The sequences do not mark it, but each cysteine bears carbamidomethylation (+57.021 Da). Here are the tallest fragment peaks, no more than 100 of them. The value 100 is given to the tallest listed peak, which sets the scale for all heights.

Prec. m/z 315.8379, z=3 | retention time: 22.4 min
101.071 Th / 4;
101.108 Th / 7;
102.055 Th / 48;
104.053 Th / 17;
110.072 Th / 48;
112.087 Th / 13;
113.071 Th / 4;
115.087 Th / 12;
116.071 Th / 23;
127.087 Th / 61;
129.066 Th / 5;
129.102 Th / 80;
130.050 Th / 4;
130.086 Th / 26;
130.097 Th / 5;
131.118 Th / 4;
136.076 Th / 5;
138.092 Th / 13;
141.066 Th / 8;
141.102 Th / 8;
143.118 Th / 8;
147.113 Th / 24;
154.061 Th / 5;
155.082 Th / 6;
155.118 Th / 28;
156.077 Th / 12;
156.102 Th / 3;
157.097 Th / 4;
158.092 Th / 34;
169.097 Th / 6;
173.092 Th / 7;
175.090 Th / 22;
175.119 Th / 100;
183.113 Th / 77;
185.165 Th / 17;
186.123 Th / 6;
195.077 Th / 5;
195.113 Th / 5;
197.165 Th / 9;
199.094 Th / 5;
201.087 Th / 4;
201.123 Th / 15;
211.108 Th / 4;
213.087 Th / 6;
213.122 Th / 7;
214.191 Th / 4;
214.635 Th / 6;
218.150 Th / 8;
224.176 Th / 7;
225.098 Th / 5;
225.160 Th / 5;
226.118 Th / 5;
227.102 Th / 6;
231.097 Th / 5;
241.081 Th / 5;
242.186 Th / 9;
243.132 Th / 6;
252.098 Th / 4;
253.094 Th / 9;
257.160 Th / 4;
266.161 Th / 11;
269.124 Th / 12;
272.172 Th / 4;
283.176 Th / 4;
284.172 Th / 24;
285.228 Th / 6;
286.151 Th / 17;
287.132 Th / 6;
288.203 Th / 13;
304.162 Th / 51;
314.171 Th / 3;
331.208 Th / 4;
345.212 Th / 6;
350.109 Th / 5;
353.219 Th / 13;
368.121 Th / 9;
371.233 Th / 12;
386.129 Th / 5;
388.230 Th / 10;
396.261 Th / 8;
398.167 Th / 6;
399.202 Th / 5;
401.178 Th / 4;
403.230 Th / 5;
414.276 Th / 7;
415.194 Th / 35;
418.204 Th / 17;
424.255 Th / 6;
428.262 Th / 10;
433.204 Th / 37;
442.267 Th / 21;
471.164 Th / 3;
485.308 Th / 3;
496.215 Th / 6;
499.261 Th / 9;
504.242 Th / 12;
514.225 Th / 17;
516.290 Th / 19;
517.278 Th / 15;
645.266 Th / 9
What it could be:
1. KLEAAEER 0.99
PTMs: none | Molecular formula: C39H68N12O15 | Precursor mass error: -0.9 ppm | Backbone bonds with an ion: 6 of 7 | Precursor neutral mass: 944.492 Da
Ion assignments:
101.11: a1
102.06: immonium E
112.09: immonium R-NH3
158.09: y1-NH3
175.12: y1
213.12: b4-NH3 2+
214.19: a2
224.18: b2-H2O
225.16: b2-NH3
242.19: b2
286.15: y2-H2O
287.13: y2-NH3
304.16: y2
314.17: int. LEA
353.22: b3-H2O
371.23: b3
415.19: y3-H2O
424.26: b4-H2O
433.20: y3
442.27: b4
504.24: y4

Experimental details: Species sampled: Mus musculus. The sample: strain: C57BL/6J; material: hippocampus; time: 7 days after status epilepticus induction. Proteins were digested with trypsin. Spectra were acquired on Q Exactive.